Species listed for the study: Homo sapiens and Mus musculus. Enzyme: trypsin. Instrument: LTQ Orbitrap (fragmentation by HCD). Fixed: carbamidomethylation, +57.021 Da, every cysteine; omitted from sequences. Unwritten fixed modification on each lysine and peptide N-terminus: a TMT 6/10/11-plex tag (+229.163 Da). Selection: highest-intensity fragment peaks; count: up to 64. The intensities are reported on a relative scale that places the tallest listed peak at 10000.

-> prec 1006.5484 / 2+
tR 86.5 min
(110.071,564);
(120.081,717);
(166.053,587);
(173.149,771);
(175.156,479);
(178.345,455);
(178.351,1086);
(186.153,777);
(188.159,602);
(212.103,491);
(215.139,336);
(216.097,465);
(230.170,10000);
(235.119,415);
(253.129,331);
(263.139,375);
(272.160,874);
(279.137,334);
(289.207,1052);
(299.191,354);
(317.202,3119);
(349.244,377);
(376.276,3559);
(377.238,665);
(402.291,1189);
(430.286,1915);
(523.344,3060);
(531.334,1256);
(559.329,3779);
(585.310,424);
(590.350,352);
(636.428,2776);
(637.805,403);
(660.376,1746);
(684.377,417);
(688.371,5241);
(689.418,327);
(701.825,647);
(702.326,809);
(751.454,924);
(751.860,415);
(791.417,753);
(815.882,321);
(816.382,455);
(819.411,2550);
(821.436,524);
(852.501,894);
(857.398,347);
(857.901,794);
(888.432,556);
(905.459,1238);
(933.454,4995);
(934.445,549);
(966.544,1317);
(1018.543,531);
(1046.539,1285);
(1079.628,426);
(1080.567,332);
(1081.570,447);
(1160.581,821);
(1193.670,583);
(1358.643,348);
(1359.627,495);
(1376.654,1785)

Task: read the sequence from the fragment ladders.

Taking the precursor at m/z 1006.5484 with its charge of 2+, we get a neutral mass of 2011.082 Da.

y ions: C-terminus first, starting mass water plus a proton (19.018):
y1 376.276: +357.258 = K(+229.16)
y2 523.344: +147.068 = F
y3 636.428: +113.084 = L/I
y4 751.454: +115.026 = D
y5 852.501: +101.047 = T
y6 966.544: +114.043 = N
y7 1079.628: +113.084 = L/I
y8 1193.670: +114.042 = N
Last y -> MH+ (whole peptide): 818.42 = residues not identified by this step

From a start of one proton (1.007), the b ions read from the N-terminal end:
b1 317.202: +316.195 = S with the terminal +229.16
b2 430.286: +113.084 = L/I
b3 559.329: +129.043 = E
b4 688.371: +129.042 = E
b5 819.411: +131.040 = M
b6 933.454: +114.043 = N
b7 1046.539: +113.085 = L/I
b8 1160.581: +114.042 = N
b10 1376.654: +216.073 = a gap (could be D + T, or E + S, in either order)
Interval from the last b ion to the full peptide (MH+ less H2O): 617.42 = residues not identified by this step

The matched peptide is SLEEMNINTDIFK, calculated mass 2011.070 Da. Note that the steps do not separate L from I.

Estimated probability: 0.90
Fragment annotation:
120.081 F immonium
216.097 int NT
230.170 tag ion
289.207 a1
317.202 b1
376.276 y1
402.291 a2
430.286 b2
523.344 y2
531.334 a3
559.329 b3
636.428 y3
660.376 a4
688.371 b4
751.454 y4
791.417 a5
819.411 b5
852.501 y5
905.459 a6
933.454 b6
966.544 y6
1018.543 a7
1046.539 b7
1079.628 y7
1160.581 b8
1193.670 y8
1358.643 b10-H2O
1359.627 b10-NH3
1376.654 b10